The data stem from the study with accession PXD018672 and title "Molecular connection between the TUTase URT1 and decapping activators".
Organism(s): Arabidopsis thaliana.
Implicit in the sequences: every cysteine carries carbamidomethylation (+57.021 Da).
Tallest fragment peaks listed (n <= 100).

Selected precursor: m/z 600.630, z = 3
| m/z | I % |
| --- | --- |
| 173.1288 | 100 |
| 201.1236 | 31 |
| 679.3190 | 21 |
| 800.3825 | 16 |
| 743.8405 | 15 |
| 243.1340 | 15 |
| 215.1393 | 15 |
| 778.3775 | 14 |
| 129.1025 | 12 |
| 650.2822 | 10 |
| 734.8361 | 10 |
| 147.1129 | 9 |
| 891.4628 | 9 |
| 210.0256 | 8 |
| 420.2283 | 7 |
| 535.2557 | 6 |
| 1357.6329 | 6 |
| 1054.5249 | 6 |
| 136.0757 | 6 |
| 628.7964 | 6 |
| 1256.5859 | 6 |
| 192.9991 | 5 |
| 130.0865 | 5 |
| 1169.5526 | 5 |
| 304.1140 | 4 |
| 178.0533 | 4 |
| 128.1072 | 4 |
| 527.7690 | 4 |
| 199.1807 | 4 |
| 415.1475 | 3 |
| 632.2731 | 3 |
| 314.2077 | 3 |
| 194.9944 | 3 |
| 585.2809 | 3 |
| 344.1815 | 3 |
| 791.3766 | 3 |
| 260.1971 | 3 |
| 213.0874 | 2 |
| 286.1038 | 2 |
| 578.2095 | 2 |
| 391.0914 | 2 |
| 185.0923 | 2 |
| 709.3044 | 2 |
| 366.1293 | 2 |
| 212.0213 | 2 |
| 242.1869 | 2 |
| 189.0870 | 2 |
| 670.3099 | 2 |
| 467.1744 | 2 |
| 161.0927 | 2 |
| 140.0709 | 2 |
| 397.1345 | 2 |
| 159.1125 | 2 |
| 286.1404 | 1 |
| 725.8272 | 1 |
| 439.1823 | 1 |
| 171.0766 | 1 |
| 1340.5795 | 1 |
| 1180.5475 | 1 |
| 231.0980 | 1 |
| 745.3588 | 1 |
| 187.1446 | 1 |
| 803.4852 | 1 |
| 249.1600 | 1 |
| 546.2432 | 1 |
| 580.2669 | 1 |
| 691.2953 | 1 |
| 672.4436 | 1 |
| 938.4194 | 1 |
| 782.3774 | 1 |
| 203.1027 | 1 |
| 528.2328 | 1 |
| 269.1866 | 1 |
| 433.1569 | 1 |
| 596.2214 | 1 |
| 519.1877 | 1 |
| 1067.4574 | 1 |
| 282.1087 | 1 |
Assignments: 147.1129 -> y1, 260.1971 -> y2, 420.2283 -> y3, 535.2557 -> y4, 650.2822 -> y5, 778.3775 -> y6, 891.4628 -> y7, 1054.5249 -> y8, 527.7690 -> y8(2+), 1169.5526 -> y9, 585.2809 -> y9(2+), 1256.5859 -> y10, 628.7964 -> y10(2+), 1357.6329 -> y11, 679.3190 -> y11(2+), 743.8405 -> y12(2+), 800.3825 -> y13(2+), 201.1236 -> b2, 314.2077 -> b3, 129.1025 -> y1-H2O, 130.0865 -> y1-NH3, 242.1869 -> y2-H2O, 632.2731 -> y5-H2O, 670.3099 -> y11-H2O(2+), 734.8361 -> y12-H2O(2+), 791.3766 -> y13-H2O(2+), 173.1288 -> a2, 161.0927 -> TS-CO internal, 171.0766 -> TS-H2O internal, 189.0870 -> TS internal, 203.1027 -> ET-CO internal, 213.0874 -> ET-H2O internal, 215.1393 -> LE-CO internal, 231.0980 -> ET internal, 243.1340 -> LE internal, 286.1038 -> TSD-H2O internal, 304.1140 -> TSD internal, 344.1815 -> LET internal, 366.1293 -> SDY internal, 391.0914 -> DDC internal, 433.1569 -> ETSD internal, 467.1744 -> TSDY internal, 519.1877 -> KDDC internal, 136.0757 -> imm Y
Rank 1: SLLETSDYLKDDCLK, near certain
Formula: C77H126N18O29S
Matched intensity: 85%
Cleavages seen: 13 of 14
Species: Arabidopsis thaliana
Precursor neutral mass: 1798.868 Da
Stretches of unproven order: S1-L2